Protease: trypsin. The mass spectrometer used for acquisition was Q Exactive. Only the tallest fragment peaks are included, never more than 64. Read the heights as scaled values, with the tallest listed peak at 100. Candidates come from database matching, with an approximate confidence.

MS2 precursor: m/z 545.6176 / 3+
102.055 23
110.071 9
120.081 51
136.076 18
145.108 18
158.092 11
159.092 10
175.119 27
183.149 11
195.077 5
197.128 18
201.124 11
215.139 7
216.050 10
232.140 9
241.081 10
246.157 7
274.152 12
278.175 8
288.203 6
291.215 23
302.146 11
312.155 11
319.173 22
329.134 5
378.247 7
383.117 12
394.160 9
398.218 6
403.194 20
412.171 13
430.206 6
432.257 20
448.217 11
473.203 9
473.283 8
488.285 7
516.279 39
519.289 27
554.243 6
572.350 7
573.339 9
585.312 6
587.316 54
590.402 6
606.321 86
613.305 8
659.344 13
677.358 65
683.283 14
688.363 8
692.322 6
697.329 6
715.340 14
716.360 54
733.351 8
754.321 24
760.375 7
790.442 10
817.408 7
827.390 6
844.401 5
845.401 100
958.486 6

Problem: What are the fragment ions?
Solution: y1 (175.119) | y2 (232.140) | y3 (319.173) | y4 (432.257) | y5 (519.289) | y6 (606.321) | y7 (677.358) | y8 (790.442) | b1 (274.152) | b2 (403.194) | b3 (516.279) | b4 (587.316) | b5 (716.360) | b6 (845.401) | b7 (958.486) | y1-NH3 (158.092) | y3-NH3 (302.146) | y7-H2O (659.344) | b6-H2O (827.390) | a1 (246.157) | a3 (488.285) | a5 (688.363) | a6 (817.408) | internal SL (201.124) | immonium E (102.055) | intact tag (145.108)

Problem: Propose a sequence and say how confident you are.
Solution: [iTRAQ4plex]-EELAEELASSLSGR
Est. probability: 99%

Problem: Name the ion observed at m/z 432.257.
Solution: Ion y4 is the peak at m/z 432.257: the last 4 residues (LSGR), charge 1+.

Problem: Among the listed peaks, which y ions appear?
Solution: y1, y2, y3, y4, y5, y6, y7 and y8.

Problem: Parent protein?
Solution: Myosin-11 (Myh11, O08638), residues 1711 to 1724.